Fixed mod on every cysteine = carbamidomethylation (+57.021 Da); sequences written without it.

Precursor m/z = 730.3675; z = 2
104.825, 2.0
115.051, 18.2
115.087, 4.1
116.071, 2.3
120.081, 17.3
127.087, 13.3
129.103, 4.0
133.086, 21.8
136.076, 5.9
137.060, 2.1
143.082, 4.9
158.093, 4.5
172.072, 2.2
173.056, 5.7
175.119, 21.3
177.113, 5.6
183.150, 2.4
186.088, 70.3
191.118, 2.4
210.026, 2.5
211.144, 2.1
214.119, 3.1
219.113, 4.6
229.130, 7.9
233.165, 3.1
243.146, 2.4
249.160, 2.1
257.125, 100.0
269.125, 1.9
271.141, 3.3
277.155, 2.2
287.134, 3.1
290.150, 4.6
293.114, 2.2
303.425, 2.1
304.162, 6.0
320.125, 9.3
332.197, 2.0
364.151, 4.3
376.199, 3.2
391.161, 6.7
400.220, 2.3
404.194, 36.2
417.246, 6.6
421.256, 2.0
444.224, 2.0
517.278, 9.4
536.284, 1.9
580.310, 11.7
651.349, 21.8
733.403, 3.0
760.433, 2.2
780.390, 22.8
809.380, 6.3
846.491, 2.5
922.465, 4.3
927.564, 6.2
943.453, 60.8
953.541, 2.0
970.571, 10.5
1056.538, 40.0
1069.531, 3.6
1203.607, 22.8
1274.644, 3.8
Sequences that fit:
* [Carbamyl]-AAAFLYEAYIER [90%]
Modifications: carbamylation on the N-terminus
Molecular formula: C68H98N16O20
Monoisotopic mass: 1458.7143 Da
Matched intensity: 80%
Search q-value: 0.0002
Organism: Candidatus Nitrospira
Residues the ladder does not order: none
Fragment assignments:
104.825, 2.0 n/a
115.051, 18.2 b1
115.087, 4.1 int(AA-CO)
116.071, 2.3 n/a
120.081, 17.3 immonium F
127.087, 13.3 n/a
129.103, 4.0 n/a
133.086, 21.8 n/a
136.076, 5.9 immonium Y
137.060, 2.1 n/a
143.082, 4.9 int(AA)
158.093, 4.5 a2
172.072, 2.2 n/a
173.056, 5.7 n/a
175.119, 21.3 y1
177.113, 5.6 n/a
183.150, 2.4 n/a
186.088, 70.3 b2
191.118, 2.4 int(AF-CO)
210.026, 2.5 n/a
211.144, 2.1 n/a
214.119, 3.1 n/a
219.113, 4.6 int(AF)
229.130, 7.9 a3
233.165, 3.1 n/a
243.146, 2.4 n/a
249.160, 2.1 int(LY-CO)
257.125, 100.0 b3
269.125, 1.9 n/a
271.141, 3.3 n/a
277.155, 2.2 int(LY)
287.134, 3.1 y2-NH3
290.150, 4.6 int(AAF)
293.114, 2.2 int(YE)
303.425, 2.1 n/a
304.162, 6.0 y2
320.125, 9.3 n/a
332.197, 2.0 int(AFL)
364.151, 4.3 int(YEA)
376.199, 3.2 a4
391.161, 6.7 n/a
400.220, 2.3 y3-NH3
404.194, 36.2 b4
417.246, 6.6 y3
421.256, 2.0 n/a
444.224, 2.0 n/a
517.278, 9.4 b5
536.284, 1.9 n/a
580.310, 11.7 y4
651.349, 21.8 y5
733.403, 3.0 n/a
760.433, 2.2 n/a
780.390, 22.8 y6
809.380, 6.3 b7
846.491, 2.5 n/a
922.465, 4.3 n/a
927.564, 6.2 n/a
943.453, 60.8 y7
953.541, 2.0 n/a
970.571, 10.5 n/a
1056.538, 40.0 y8
1069.531, 3.6 n/a
1203.607, 22.8 y9
1274.644, 3.8 y10

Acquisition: Origin (species): Candidatus Nitrospira inopinata. The peptides come from proteins digested with trypsin. Setup: Q Exactive HF, HCD.